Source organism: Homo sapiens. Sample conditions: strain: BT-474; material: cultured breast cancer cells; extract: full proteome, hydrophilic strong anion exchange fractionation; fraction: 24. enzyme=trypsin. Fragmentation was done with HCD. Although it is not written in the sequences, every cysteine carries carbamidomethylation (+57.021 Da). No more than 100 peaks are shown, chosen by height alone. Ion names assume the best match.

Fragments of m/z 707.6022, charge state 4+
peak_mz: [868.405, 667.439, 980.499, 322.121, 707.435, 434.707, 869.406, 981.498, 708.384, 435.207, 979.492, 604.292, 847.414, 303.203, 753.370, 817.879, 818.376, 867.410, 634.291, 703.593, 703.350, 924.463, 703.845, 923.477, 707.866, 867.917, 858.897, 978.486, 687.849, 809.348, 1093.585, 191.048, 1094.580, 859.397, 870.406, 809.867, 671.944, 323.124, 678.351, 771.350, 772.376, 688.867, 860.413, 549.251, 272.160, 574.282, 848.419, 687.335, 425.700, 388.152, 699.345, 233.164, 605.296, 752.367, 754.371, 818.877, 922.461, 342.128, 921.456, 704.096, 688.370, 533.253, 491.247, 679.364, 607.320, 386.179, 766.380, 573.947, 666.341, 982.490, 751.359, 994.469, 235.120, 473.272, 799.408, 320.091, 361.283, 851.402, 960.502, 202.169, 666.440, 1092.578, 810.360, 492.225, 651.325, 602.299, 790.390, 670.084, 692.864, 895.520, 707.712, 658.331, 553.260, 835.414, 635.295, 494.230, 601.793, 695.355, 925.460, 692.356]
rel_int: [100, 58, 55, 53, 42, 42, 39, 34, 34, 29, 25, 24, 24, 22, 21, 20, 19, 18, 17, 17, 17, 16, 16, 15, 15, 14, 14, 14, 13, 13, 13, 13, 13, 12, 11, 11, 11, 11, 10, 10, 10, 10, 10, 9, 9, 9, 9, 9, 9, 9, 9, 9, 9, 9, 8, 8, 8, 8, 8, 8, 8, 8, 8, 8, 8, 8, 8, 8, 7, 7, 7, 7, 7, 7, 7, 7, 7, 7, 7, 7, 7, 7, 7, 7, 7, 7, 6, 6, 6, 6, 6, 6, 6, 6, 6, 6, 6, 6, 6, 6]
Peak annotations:
- 634.29: y5
- 771.35: y6
- 386.18: y6++
- 868.41: y7
- 434.71: y7++
- 491.25: y8++
- 191.05: b1
- 320.09: b2
- 553.26: b9++
- 817.88: b14++
- 867.41: b15++
- 980.50: b17++
- 425.70: y7-H2O++
- 921.46: y16-H2O++
- 978.49: y17-NH3++
- 703.35: parent-NH3++++
- 435.21: y7++ M+1
- 635.30: y5 M+1
- 818.38: b14++ M+1
- 818.88: b14++ M+2
- 867.92: b15++ M+1
- 869.41: y7 M+1
- 870.41: y7 M+2
Sequences that fit:
- [Carbamyl]-M[Oxidation]EIVDHALHALTDEVIIPHSGWER (99%)
Modifications: carbamylation on the N-terminus and oxidation on M1; Elemental formula: C124H191N35O39S; Error: +1.3 ppm; Intensity explained: 34%; From protein: Catenin delta-1 (CTNND1, O60716); Residues: 487-510; Order not shown by the fragments: I3-H9, A10-E14, S20-R24